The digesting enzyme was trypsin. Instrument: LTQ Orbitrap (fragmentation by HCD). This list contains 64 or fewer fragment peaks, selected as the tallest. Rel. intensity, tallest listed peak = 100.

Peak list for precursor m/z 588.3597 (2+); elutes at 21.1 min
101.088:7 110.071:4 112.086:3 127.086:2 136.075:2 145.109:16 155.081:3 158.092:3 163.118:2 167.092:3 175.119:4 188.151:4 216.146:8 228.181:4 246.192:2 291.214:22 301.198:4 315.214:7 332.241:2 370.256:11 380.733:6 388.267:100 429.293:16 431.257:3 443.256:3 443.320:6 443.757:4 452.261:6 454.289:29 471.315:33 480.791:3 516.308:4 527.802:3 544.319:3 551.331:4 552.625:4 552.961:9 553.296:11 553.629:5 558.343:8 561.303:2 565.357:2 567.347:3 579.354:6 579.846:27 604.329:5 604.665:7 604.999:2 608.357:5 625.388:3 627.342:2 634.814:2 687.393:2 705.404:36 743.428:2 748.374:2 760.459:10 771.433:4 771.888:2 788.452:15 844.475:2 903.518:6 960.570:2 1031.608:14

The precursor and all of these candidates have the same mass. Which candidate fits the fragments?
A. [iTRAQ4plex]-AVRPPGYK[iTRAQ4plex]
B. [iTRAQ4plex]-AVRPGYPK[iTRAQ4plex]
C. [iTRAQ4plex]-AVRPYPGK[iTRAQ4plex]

B

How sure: confident, 99%
Explained peaks: 112.086 [immonium R-NH3] | 127.086 [int PG-CO] | 136.075 [immonium Y] | 145.109 [whole tag] | 155.081 [int PG] | 188.151 [a1] | 216.146 [b1] | 291.214 [y1] | 315.214 [b2] | 370.256 [y2-H2O] | 388.267 [y2] | 431.257 [y6 2+] | 443.256 [b7 2+] | 443.320 [a3] | 443.757 [b7 2+ isotope] | 454.289 [b3-NH3] | 471.315 [b3] | 480.791 [y7 2+] | 551.331 [y3] | 579.354 [prec-H2O 2+] | 579.846 [prec-NH3 2+] | 608.357 [y4] | 625.388 [b5] | 705.404 [y5] | 760.459 [a6] | 771.433 [b6-NH3] | 788.452 [b6] | 844.475 [y6-NH3] | 960.570 [y7]